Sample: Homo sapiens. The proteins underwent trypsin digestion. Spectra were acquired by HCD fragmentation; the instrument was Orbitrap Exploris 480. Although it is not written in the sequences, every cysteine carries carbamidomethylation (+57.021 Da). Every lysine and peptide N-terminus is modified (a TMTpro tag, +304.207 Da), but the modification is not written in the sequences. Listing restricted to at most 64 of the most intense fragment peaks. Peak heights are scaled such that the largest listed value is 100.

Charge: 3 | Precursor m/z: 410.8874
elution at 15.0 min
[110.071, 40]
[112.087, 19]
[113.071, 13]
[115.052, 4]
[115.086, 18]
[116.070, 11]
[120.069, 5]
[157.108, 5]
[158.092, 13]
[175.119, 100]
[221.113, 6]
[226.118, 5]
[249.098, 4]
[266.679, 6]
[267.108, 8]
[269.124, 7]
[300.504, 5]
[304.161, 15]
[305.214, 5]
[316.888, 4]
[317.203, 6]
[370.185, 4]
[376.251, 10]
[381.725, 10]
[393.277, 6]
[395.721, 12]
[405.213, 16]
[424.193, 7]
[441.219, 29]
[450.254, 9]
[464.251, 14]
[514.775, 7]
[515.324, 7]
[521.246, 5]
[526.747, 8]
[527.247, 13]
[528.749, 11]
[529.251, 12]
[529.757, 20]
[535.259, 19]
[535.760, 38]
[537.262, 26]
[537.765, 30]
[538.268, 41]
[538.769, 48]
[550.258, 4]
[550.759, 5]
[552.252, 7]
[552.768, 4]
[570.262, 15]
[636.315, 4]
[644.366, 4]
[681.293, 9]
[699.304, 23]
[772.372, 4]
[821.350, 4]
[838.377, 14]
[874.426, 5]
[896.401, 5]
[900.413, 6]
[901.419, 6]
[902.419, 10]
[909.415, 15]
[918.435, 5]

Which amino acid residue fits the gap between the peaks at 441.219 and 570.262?
The gap comes to 129.043. The residue that fits is glutamate (E), residue mass 129.043.

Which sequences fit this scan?
AREEHER (confident, 99%)

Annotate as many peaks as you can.
110.071: imm. H
112.087: imm. R-NH3
157.108: y_1-H2O
158.092: y_1-NH3
175.119: y_1
221.113: y_3^2+
249.098: internal EH-H2O
266.679: b_2^2+
267.108: internal EH
304.161: y_2
305.214: intact tag
376.251: b_1
395.721: b_4^2+
405.213: parent-NH3^3+
424.193: y_3-NH3
441.219: y_3
464.251: b_5^2+
515.324: b_2-NH3
552.252: y_4-H2O
570.262: y_4
644.366: b_3-NH3
681.293: y_5-H2O
699.304: y_5
838.377: y_6-NH3

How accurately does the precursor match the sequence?
m/z calculated: 410.8885. Resulting error: -2.7 ppm.